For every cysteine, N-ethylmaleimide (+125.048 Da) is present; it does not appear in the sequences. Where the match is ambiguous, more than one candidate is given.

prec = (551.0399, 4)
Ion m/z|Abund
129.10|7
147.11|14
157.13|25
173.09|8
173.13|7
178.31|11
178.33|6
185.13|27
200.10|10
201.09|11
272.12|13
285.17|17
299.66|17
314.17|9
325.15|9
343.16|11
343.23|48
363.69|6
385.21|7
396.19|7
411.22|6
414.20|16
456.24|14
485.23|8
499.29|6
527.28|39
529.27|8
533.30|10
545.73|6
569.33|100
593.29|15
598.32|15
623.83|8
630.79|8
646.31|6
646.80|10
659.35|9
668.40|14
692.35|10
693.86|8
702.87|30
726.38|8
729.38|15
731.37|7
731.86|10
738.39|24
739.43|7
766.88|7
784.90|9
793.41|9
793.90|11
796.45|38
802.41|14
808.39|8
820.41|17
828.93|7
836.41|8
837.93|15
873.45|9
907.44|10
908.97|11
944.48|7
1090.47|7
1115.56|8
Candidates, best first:
* IAEAAAAQASALEALGAVPEPVK, carrying an aluminium ion in place of three protons (+23.958 Da) at an undetermined site | 0.90
Neutral mass: 2200.130 Da
Peak labels:
| m/z | ion |
|---|---|
| 129.10 | y1-H2O |
| 147.11 | y1 |
| 157.13 | a2 |
| 173.09 | int AE-CO |
| 185.13 | b2 |
| 200.10 | int AQ |
| 201.09 | int AE |
| 272.12 | int AEA |
| 285.17 | y5^2+ |
| 314.17 | b3 |
| 343.16 | int AEAA |
| 343.23 | y3 |
| 385.21 | b4 |
| 456.24 | b5 |
| 499.29 | a6 |
| 527.28 | b6 |
| 569.33 | y5 |
| 598.32 | b7 |
| 623.83 | y12^2+ |
| 659.35 | y13^2+ |
| 668.40 | y6 |
| 693.86 | y14-H2O^2+ |
| 702.87 | y14^2+ |
| 726.38 | b8 |
| 729.38 | y15-H2O^2+ |
| 738.39 | y15^2+ |
| 739.43 | y7 |
| 793.41 | y16-H2O^2+ |
| 793.90 | y16-NH3^2+ |
| 796.45 | y8 |
| 802.41 | y16^2+ |
| 828.93 | y17-H2O^2+ |
| 837.93 | y17^2+ |
| 873.45 | y18^2+ |
| 908.97 | y19^2+ |
| 944.48 | y20^2+ |
| 1115.56 | y11-H2O |

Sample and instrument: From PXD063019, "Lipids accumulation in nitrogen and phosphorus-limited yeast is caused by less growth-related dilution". Species listed for the study: Yarrowia lipolytica and Rhodotorula toruloides. Conditions of this sample: strain: IFO0880; material: cells; method: label-free data-dependent acquisition, Orbitrap Fusion Lumos. Digestion was done with trypsin. Fragmentation by HCD.